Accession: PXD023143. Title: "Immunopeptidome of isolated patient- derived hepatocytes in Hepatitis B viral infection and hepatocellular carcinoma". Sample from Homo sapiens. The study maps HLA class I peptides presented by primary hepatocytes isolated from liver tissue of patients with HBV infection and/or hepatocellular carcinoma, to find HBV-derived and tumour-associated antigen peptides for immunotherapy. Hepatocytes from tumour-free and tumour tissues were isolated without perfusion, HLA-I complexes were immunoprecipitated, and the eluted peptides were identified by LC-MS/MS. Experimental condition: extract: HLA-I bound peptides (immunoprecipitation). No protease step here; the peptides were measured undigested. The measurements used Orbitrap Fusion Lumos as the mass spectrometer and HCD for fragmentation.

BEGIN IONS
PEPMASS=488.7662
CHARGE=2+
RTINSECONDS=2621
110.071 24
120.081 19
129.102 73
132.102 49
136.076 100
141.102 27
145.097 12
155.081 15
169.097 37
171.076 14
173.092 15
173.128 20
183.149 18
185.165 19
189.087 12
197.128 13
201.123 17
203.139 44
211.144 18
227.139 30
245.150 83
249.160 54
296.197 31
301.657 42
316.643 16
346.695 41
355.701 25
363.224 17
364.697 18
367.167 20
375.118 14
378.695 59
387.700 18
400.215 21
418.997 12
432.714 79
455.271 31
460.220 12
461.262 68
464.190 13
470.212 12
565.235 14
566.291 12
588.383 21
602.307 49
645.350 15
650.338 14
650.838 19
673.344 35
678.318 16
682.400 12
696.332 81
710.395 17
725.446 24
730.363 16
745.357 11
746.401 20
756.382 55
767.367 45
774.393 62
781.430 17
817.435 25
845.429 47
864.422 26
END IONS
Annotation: [(132.102, "y1"), (203.139, "y2"), (301.657, "b5²⁺"), (378.695, "b7-H2O²⁺"), (387.700, "b7²⁺"), (455.271, "b4"), (602.307, "b5"), (645.350, "a6"), (673.344, "b6"), (710.395, "b7-CH4SO"), (746.401, "a7"), (756.382, "b7-H2O"), (774.393, "b7"), (781.430, "b8-CH4SO"), (817.435, "a8"), (845.429, "b8")]
Proposed peptide: NRLAM[Oxidation]ATAL (almost certain)
PTMs: oxidation on M5; Theoretical neutral mass: 975.5172 Da; Error: +0.7 ppm; Matched intensity: 31%; Backbone bonds with an ion: 5 of 8; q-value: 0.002; From protein: Transforming growth factor beta activator LRRC32 (LRRC32, Q14392); Organism: Homo sapiens; Precursor neutral mass: 975.518 Da